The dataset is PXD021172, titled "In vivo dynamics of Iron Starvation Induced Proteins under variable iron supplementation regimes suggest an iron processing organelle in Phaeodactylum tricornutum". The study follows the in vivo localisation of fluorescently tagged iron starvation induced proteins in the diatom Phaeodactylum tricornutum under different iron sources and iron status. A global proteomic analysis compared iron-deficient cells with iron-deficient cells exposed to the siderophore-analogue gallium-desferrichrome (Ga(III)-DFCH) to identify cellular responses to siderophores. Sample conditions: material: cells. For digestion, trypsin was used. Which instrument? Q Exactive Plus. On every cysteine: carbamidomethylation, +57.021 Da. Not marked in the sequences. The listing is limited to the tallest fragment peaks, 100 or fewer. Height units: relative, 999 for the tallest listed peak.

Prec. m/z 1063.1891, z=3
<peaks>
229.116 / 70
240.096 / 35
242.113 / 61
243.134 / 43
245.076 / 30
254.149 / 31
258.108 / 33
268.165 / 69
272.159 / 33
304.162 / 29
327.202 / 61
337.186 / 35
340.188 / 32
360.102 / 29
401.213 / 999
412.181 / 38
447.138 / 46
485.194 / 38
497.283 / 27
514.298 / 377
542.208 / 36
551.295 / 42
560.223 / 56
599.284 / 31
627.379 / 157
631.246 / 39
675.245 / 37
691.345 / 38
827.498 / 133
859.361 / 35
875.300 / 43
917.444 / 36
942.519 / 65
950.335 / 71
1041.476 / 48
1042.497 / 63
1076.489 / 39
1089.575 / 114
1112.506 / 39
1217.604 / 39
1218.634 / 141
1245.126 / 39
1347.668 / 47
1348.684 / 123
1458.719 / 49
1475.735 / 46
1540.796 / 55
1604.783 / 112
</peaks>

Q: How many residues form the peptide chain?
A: 29 residues long.

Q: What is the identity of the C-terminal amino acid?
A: Residue: arginine (R).

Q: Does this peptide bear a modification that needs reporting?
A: No, there is none to report.

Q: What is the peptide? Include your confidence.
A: DLSDEDLASLAVSGPIEQEEFDSLLLPER, probability 99%

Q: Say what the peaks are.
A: 229.116 b2, 240.096 int. EQ-18, 242.113 int. SGP, 243.134 int. IE, 245.076 int. DE, 254.149 int. LAS-18, 258.108 int. EQ, 268.165 int. GPI, 272.159 int. LAS, 304.162 y2, 340.188 int. PIE, 360.102 int. DED, 401.213 y3, 447.138 int. SDED, 514.298 y4, 542.208 b5-18, 560.223 b5, 627.379 y5, 675.245 b6, 827.498 y7, 859.361 b8, 942.519 y8, 1041.476 b10-18, 1089.575 y9, 1112.506 b11-18, 1218.634 y10, 1347.668 y11, 1458.719 y12-17, 1475.735 y12, 1604.783 y13

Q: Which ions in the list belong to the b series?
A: b2, b5, b6 and b8.